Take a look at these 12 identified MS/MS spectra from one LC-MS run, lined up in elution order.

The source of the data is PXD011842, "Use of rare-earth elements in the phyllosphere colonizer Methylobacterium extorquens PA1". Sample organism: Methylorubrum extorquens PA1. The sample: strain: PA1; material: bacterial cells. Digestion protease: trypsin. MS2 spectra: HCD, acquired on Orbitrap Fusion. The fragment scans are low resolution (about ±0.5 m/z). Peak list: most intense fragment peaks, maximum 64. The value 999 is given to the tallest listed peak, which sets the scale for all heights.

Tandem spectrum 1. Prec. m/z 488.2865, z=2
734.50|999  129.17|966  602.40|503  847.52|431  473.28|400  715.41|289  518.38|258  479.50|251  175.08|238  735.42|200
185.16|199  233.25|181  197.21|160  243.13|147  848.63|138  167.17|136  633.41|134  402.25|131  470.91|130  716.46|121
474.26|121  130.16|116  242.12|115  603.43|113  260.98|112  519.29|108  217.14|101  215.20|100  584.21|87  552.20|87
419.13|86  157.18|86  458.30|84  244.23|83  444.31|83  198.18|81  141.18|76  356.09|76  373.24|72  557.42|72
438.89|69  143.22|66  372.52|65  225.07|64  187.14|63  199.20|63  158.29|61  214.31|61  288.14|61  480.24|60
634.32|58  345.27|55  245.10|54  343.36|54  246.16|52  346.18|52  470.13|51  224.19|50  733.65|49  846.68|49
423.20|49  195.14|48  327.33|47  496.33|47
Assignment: KITDVLMR (prob. 99%)
Monoisotopic mass: 974.5583 Da
Identified fragments: 157.18 = y1-18, 175.08 = y1, 214.31 = a2, 224.19 = b2-18, 242.12 = b2, 288.14 = y2-18, 343.36 = b3, 402.25 = y3-17, 458.30 = b4, 479.50 = precursor-18^2, 518.38 = y4, 519.29 = y4 isotope, 557.42 = b5, 633.41 = y5, 634.32 = y5 isotope, 734.50 = y6, 735.42 = y6 isotope, 847.52 = y7, 848.63 = y7 isotope

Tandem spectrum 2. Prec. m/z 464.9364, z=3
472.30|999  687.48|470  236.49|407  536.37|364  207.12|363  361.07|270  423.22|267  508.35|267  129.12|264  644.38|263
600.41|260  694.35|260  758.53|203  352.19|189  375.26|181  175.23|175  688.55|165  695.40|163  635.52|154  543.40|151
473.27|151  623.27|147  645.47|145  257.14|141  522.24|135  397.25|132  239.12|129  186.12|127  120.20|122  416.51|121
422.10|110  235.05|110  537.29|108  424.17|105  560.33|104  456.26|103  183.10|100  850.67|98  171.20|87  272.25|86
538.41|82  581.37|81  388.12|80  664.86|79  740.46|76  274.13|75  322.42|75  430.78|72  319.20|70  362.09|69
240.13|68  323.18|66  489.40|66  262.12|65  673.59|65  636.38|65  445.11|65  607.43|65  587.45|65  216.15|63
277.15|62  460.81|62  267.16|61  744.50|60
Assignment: THLAIVASGAPLSR (prob. 99%)
Monoisotopic mass: 1391.7885 Da | Protein match: Anthranilate phosphoribosyltransferase (trpD, A9W900) | Residues: 6-19
Identified fragments: 120.20 = b2^2, 175.23 = y1, 239.12 = b2, 262.12 = y2, 272.25 = y5^2, 352.19 = b3, 375.26 = y3, 397.25 = b8^2, 423.22 = b4, 424.17 = b4 isotope, 472.30 = y4, 473.27 = y4 isotope, 508.35 = a5, 536.37 = b5, 537.29 = b5 isotope, 543.40 = y5, 600.41 = y6, 607.43 = a6, 635.52 = b6, 636.38 = b6 isotope, 687.48 = y7, 688.55 = y7 isotope, 740.46 = y8-18, 758.53 = y8, 850.67 = b9

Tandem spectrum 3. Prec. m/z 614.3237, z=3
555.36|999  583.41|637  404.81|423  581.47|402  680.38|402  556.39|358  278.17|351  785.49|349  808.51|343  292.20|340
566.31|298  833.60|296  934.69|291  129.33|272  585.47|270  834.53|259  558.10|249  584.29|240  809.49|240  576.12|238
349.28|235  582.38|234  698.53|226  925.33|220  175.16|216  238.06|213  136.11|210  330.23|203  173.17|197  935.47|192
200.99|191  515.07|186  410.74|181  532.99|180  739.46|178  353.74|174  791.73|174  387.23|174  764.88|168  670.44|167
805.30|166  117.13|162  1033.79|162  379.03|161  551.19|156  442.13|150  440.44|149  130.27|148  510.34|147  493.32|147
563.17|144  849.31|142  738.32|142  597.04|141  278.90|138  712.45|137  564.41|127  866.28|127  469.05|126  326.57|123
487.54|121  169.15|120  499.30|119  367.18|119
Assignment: TAHAEAVQVTYDPALVR (prob. 99%)
Monoisotopic mass: 1839.9479 Da | Protein match: Peptide methionine sulfoxide reductase MsrA (msrA, A0AAX3WMP5) | Residues: 103-119
Identified fragments: 136.11 = imm Y, 173.17 = b2, 175.16 = y1, 278.17 = y5^2, 292.20 = b3-18, 387.23 = y3, 404.81 = b8^2, 440.44 = y4-18, 510.34 = b5, 555.36 = y5, 556.39 = y5 isotope, 581.47 = b6 or y10^2, 670.44 = y6, 680.38 = b7, 808.51 = b8, 833.60 = y7, 934.69 = y8, 1033.79 = y9

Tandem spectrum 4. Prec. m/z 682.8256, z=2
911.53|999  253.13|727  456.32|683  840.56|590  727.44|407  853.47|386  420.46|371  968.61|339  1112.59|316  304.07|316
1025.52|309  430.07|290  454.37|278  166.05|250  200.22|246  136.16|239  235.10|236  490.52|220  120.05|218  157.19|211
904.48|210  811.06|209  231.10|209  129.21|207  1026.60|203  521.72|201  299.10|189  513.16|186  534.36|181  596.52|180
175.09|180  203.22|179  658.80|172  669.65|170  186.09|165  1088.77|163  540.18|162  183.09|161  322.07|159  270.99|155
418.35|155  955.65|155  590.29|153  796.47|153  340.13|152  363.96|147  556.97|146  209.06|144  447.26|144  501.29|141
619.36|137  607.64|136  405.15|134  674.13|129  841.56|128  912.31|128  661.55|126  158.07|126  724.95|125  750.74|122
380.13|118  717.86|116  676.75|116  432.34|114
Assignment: DASRAPELAGGSSF (prob. 99%)
Monoisotopic mass: 1363.6368 Da
Identified fragments: 120.05 = imm F, 166.05 = y1, 235.10 = y2-18, 253.13 = y2, 340.13 = y3, 430.07 = b4, 454.37 = y5, 456.32 = b9^2, 501.29 = b5, 674.13 = precursor-18^2, 727.44 = b7, 840.56 = b8, 841.56 = b8 isotope, 911.53 = b9, 968.61 = b10, 1025.52 = b11, 1026.60 = b11 isotope, 1112.59 = b12

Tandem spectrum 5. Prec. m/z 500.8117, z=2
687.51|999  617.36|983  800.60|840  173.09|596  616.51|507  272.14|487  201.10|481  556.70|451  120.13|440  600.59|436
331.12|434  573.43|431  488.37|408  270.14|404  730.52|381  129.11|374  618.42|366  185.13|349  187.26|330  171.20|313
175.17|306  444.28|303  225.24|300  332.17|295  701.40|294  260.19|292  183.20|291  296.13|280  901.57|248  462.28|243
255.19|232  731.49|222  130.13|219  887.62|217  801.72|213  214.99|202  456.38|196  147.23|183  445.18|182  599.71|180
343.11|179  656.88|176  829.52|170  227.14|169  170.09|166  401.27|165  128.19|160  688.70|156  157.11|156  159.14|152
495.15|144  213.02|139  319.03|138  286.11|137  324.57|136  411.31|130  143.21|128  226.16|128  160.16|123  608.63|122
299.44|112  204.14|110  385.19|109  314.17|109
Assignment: VTLAQSLIR (prob. 99%)
Monoisotopic mass: 999.6077 Da
Identified fragments: 157.11 = y1-18, 173.09 = a2, 175.17 = y1, 183.20 = b2-18, 201.10 = b2, 314.17 = b3, 385.19 = b4, 488.37 = y4, 616.51 = y5, 687.51 = y6, 688.70 = y6 isotope, 800.60 = y7, 801.72 = y7 isotope, 901.57 = y8

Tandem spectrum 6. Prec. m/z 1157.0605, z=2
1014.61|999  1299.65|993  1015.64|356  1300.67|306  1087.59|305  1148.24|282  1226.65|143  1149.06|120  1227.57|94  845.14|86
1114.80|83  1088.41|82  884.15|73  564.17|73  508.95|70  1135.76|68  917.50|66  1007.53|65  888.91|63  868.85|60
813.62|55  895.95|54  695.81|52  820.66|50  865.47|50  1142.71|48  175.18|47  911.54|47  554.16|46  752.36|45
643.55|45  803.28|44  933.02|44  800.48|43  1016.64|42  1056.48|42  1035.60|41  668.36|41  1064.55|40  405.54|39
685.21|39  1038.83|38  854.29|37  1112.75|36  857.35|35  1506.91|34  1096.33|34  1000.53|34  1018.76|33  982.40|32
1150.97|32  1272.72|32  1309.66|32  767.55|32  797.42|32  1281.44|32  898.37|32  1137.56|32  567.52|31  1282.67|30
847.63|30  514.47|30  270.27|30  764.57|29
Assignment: RLETLSQADPDAYSYSGGLNR (prob. 90%)
Monoisotopic mass: 2312.1033 Da | Protein match: PrkA family serine protein kinase (BK022_07615, A0A1S1P685) | Residues: 239-259
Identified fragments: 175.18 = y1, 270.27 = b2, 800.48 = a7, 1014.61 = b9, 1015.64 = b9 isotope, 1087.59 = y10, 1088.41 = y10 isotope, 1148.24 = precursor-18^2, 1226.65 = b11, 1227.57 = b11 isotope, 1299.65 = y12, 1300.67 = y12 isotope

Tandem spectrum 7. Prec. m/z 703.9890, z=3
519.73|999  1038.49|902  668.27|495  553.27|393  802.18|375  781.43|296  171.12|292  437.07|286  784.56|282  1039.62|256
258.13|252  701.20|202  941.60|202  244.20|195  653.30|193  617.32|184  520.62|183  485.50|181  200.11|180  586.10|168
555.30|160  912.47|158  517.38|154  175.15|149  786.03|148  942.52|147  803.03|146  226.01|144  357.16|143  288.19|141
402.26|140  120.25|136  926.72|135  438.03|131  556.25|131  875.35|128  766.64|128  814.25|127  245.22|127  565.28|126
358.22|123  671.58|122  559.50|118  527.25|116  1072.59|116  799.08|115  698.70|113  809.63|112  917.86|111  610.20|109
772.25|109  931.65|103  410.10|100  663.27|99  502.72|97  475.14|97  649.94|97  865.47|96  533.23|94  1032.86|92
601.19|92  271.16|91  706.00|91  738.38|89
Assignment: VAVDAAGSMAQAPC[Carbamidomethyl]IDFC[Carbamidomethyl]AR (prob. 99%)
Monoisotopic mass: 2108.9442 Da | Protein match: Hopanoid biosynthesis associated radical SAM protein HpnJ (hpnJ, A0A1S1P5S0) | Residues: 107-126
Identified fragments: 120.25 = imm F, 171.12 = b2, 175.15 = y1, 519.73 = y8^2, 527.25 = b6, 553.27 = y4, 555.30 = y9^2, 653.30 = b8-18, 668.27 = y5, 781.43 = y6, 1038.49 = y8, 1039.62 = y8 isotope, 1072.59 = b12

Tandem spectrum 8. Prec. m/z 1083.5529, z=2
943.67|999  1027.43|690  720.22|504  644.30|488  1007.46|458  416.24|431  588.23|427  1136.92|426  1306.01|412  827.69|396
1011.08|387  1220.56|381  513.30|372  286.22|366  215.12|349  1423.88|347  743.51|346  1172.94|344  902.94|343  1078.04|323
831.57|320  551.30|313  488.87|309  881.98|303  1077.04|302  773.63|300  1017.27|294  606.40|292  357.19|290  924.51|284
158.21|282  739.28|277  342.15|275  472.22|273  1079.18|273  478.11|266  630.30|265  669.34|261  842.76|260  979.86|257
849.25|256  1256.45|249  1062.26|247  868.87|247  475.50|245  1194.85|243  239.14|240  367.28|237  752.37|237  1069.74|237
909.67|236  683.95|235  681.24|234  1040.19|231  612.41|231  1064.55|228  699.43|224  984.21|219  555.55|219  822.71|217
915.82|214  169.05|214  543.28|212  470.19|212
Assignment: TLAVMQVSGGSQSFNAVNSLR (prob. 90%)
Monoisotopic mass: 2165.0899 Da
Identified fragments: 158.21 = y1-17, 215.12 = b2, 286.22 = b3, 357.19 = a4 or y3-18, 367.28 = b4-18, 472.22 = y4-17, 588.23 = y5, 644.30 = b6, 743.51 = b7, 773.63 = y7, 1007.46 = y9, 1423.88 = y14

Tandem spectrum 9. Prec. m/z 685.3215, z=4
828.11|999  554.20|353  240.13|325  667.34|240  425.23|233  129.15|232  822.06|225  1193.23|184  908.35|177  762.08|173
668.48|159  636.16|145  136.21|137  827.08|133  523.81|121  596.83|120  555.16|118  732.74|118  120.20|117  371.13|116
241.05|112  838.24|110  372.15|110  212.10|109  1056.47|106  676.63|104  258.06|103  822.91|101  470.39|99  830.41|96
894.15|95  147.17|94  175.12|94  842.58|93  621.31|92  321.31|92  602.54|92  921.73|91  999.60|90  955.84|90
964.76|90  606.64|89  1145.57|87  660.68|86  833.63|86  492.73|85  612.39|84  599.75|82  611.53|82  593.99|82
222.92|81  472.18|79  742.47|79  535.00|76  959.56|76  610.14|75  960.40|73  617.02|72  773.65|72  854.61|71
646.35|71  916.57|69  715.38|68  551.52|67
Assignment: EQPGTDIVLHMKEDADEYLESYR (prob. 99%)
Monoisotopic mass: 2737.2541 Da | Protein match: Chaperone protein HtpG (htpG, A9W1H7) | Residues: 173-195
Identified fragments: 136.21 = imm Y, 175.12 = y1, 240.13 = b2-18, 258.06 = b2, 425.23 = y3, 554.20 = y4, 555.16 = y4 isotope, 602.54 = b11-18^2, 610.14 = b6-18, 611.53 = b11^2, 667.34 = y5, 828.11 = y21^3, 830.41 = y6, 959.56 = y7, 999.60 = y16^2, 1056.47 = y8-18 or y17^2, 1145.57 = y9

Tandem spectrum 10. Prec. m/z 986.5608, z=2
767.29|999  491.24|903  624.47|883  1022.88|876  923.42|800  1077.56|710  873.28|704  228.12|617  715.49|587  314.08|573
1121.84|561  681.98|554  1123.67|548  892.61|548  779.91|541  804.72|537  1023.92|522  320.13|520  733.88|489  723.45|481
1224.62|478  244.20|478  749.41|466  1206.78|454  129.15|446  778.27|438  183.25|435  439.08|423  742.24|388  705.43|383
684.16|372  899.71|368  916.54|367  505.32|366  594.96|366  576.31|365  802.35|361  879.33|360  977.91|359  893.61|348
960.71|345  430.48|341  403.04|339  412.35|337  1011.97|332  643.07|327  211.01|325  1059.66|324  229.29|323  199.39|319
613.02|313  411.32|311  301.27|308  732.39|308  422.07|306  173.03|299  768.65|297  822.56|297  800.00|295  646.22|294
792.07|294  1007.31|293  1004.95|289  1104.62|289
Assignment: VQPDPASGVVVGVPEALLPK (prob. 90%)
Monoisotopic mass: 1971.1041 Da
Identified fragments: 129.15 = y1-18, 228.12 = b2, 244.20 = y2, 767.29 = y7 or y16^2, 873.28 = y18^2, 923.42 = y9, 977.91 = precursor-18^2, 1104.62 = y11-17, 1121.84 = y11

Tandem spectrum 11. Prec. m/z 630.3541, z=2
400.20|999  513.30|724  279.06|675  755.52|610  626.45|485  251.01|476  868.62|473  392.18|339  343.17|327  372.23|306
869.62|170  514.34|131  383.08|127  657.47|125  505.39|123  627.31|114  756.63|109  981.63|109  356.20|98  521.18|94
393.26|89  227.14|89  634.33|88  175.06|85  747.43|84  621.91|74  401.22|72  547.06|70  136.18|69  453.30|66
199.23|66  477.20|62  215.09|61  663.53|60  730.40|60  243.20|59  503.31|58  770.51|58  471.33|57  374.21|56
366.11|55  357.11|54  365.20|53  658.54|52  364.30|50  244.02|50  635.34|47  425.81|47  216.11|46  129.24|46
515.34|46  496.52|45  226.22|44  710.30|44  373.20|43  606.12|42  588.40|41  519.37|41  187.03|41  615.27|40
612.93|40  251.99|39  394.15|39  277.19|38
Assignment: DYLLELIGPAR (prob. 99%)
Monoisotopic mass: 1258.6921 Da
Identified fragments: 136.18 = imm Y, 175.06 = y1, 251.01 = a2, 279.06 = b2, 343.17 = y3, 364.30 = a3, 374.21 = b3-18, 392.18 = b3, 393.26 = b3 isotope, 400.20 = y4, 401.22 = y4 isotope, 477.20 = a4, 505.39 = b4, 513.30 = y5, 514.34 = y5 isotope, 626.45 = y6, 627.31 = y6 isotope, 634.33 = b5, 635.34 = b5 isotope, 747.43 = b6, 755.52 = y7, 756.63 = y7 isotope, 868.62 = y8, 869.62 = y8 isotope, 981.63 = y9

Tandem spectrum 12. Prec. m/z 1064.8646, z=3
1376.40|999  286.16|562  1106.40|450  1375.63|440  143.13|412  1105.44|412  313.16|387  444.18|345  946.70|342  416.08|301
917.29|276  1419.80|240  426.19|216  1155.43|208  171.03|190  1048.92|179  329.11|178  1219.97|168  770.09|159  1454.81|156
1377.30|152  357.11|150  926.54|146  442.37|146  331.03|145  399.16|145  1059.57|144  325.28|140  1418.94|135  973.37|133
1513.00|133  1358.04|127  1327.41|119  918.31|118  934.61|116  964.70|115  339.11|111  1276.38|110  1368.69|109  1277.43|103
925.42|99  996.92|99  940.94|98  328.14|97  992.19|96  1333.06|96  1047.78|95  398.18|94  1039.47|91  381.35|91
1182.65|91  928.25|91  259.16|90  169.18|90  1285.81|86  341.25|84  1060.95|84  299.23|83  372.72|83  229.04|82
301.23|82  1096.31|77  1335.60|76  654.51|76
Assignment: GIDASPTNEVLIEESVLGWKEYEMEVVR (prob. 90%)
Monoisotopic mass: 3191.5696 Da | Protein match: Carbamoyl phosphate synthase large chain (carB, A0AAX3WIG1) | Residues: 249-276
Identified fragments: 143.13 = a2, 171.03 = b2, 286.16 = b3, 329.11 = a4, 339.11 = b4-18, 357.11 = b4, 416.08 = a5, 426.19 = b5-18, 444.18 = b5, 917.29 = y23^3, 925.42 = y7, 992.19 = y16^2, 996.92 = b19-18^2, 1048.92 = y17^2, 1096.31 = y18-18^2, 1105.44 = y18^2, 1182.65 = y9 or a12, 1276.38 = y21^2, 1368.69 = y10, 1375.63 = y23^2, 1418.94 = y24^2